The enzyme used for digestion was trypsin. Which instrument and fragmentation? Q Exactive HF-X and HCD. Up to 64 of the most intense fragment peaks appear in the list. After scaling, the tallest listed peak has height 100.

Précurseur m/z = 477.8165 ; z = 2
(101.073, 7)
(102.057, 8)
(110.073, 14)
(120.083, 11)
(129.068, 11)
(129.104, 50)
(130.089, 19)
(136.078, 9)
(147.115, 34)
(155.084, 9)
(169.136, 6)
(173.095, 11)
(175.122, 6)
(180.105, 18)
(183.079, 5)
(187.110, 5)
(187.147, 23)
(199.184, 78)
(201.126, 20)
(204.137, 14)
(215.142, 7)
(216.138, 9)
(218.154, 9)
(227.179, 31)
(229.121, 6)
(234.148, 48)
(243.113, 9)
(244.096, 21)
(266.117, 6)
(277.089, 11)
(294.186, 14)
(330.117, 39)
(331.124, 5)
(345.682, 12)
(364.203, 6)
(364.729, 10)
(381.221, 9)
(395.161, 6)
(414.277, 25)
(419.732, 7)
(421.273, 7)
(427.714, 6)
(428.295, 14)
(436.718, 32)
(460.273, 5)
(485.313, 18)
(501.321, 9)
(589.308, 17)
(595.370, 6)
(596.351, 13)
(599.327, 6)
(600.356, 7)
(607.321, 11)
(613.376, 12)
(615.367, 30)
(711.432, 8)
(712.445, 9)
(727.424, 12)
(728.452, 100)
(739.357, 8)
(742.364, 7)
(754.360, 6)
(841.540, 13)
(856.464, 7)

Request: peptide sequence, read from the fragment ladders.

The precursor ion (m/z 477.8165, charge 2+) has a neutral mass of 953.618 Da.

y ions: C-terminus first, starting mass water plus a proton (19.018):
y1 147.115: +128.097 = K
y ion 501.321: +354.206 = a gap that this step does not resolve
y ion 615.367: +114.046 = N
y ion 728.452: +113.085 = L/I
y ion 841.540: +113.088 = L/I
Delta (MH+ - last y): 113.09 = L/I

These singly charged ions give only part of the sequence: LLLN(354.206 Da)K. L is written for L/I.

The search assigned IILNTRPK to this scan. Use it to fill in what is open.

TRP accounts for the 354.206 gap (calc. 354.202).
Peptide mass: 953.602 Da (calculated).

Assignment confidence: almost certain
Explained peaks: y6+ (728.452); a2+ (199.184); y1-H2O+ (129.104); y1+ (147.115); b2+ (227.179); y5+ (615.367); y1-NH3+ (130.089); y7+ (841.540); y6++ (364.729); y4+ (501.321); y6-NH3+ (711.432); y7++ (421.273)